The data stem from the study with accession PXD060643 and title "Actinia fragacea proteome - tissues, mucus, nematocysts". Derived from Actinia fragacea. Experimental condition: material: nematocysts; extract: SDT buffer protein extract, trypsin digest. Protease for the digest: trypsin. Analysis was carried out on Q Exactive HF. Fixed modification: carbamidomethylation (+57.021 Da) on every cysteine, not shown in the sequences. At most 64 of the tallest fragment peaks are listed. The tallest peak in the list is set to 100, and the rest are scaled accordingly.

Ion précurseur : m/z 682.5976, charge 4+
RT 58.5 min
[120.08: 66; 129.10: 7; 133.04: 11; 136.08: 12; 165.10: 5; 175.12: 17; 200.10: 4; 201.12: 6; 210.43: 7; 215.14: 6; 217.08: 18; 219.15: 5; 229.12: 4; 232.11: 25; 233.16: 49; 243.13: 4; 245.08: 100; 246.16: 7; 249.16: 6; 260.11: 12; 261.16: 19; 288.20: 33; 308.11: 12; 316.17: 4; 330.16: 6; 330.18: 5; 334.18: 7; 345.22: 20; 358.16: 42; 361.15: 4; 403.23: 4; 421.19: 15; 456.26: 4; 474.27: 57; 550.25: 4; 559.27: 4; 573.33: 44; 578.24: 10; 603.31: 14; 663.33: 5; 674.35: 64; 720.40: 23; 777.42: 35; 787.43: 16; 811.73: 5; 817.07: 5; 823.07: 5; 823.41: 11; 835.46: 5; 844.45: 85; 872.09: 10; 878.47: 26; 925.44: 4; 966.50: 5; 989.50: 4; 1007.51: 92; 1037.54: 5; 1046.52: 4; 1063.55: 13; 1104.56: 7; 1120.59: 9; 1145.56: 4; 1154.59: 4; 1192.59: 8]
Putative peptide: IFCVTDDKVDKTLEGQTGFVEVAR
Est. probability: 99%
Next best: n/a
Modified residues: only the fixed ones; Elemental formula: C119H191N31O40S; Theoretical neutral mass: 2726.3585 Da; Precursor mass error: +1.0 ppm; From protein: Ankyrin-3-like (LOC116290152, A0A6P8H994); Measured neutral mass: 2726.361 Da; Order not fixed by the main ion series: T5-L13, G15-Q16
Labelled peaks:
[120.08: 66 (imm(F)); 129.10: 7 (n/a); 133.04: 11 (imm(C(cam))); 136.08: 12 (n/a); 165.10: 5 (n/a); 175.12: 17 (y1); 200.10: 4 (n/a); 201.12: 6 (n/a); 210.43: 7 (n/a); 215.14: 6 (n/a); 217.08: 18 (n/a); 219.15: 5 (n/a); 229.12: 4 (n/a); 232.11: 25 (n/a); 233.16: 49 (a2); 243.13: 4 (n/a); 245.08: 100 (n/a); 246.16: 7 (y2); 249.16: 6 (n/a); 260.11: 12 (n/a); 261.16: 19 (b2); 288.20: 33 (n/a); 308.11: 12 (n/a); 316.17: 4 (n/a); 330.16: 6 (n/a); 330.18: 5 (n/a); 334.18: 7 (n/a); 345.22: 20 (y3); 358.16: 42 (n/a); 361.15: 4 (internal CVT); 403.23: 4 (n/a); 421.19: 15 (b3); 456.26: 4 (y4-H2O); 474.27: 57 (y4); 550.25: 4 (n/a); 559.27: 4 (n/a); 573.33: 44 (y5); 578.24: 10 (n/a); 603.31: 14 (n/a); 663.33: 5 (n/a); 674.35: 64 (n/a); 720.40: 23 (y6); 777.42: 35 (y7); 787.43: 16 (n/a); 811.73: 5 (n/a); 817.07: 5 (n/a); 823.07: 5 (y22^3); 823.41: 11 (y22^3 isotope); 835.46: 5 (n/a); 844.45: 85 (n/a); 872.09: 10 (y23^3); 878.47: 26 (y8); 925.44: 4 (n/a); 966.50: 5 (n/a); 989.50: 4 (y9-NH3); 1007.51: 92 (n/a); 1037.54: 5 (n/a); 1046.52: 4 (y10-NH3); 1063.55: 13 (y10); 1104.56: 7 (y20^2); 1120.59: 9 (n/a); 1145.56: 4 (n/a); 1154.59: 4 (n/a); 1192.59: 8 (y11)]
Probable second peptide in the scan: DEIYGIAEADLR, 2+, precursor 682.84. Ions: b2 245.08, y2 288.20, b3 358.16, y3 403.23, b5 578.24, y5 603.31, y6 674.35, y7 787.43, y8 844.45, y9 1007.51, y10 1120.59